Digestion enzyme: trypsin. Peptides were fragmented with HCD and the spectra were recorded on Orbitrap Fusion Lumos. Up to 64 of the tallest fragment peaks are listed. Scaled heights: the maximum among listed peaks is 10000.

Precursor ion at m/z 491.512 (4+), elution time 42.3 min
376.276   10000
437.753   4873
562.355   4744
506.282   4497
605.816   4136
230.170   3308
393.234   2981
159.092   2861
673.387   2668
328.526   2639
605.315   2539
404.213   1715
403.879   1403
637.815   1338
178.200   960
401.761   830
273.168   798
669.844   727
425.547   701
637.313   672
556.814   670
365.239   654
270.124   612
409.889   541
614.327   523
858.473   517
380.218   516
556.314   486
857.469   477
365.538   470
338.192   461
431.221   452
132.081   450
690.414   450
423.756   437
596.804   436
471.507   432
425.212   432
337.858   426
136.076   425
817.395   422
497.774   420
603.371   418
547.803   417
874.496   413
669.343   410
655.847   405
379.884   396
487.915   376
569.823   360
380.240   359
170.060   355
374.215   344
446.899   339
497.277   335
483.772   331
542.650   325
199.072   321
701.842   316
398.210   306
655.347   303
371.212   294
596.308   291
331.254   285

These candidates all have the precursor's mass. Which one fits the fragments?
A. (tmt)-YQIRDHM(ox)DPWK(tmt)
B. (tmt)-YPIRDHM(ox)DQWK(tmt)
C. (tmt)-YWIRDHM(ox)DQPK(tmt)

The answer is B.

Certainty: almost certain, 99%
Ion assignments:
376.276: y1+
437.753: b5++
562.355: y2+
506.282: b6++
230.170: cleaved tag
393.234: b1+
159.092: immonium W
673.387: y3-NH3+
273.168: y2-NH3++
637.313: b8++
365.239: a1+
858.473: b5-NH3+ 13C
857.469: b5-NH3+
338.192: b6+++ 13C
690.414: y3+
425.212: b8+++
337.858: b6+++
136.076: immonium Y
497.774: b6-NH3++
603.371: b3+
874.496: b5+
380.240: b4++
497.277: b6-H2O++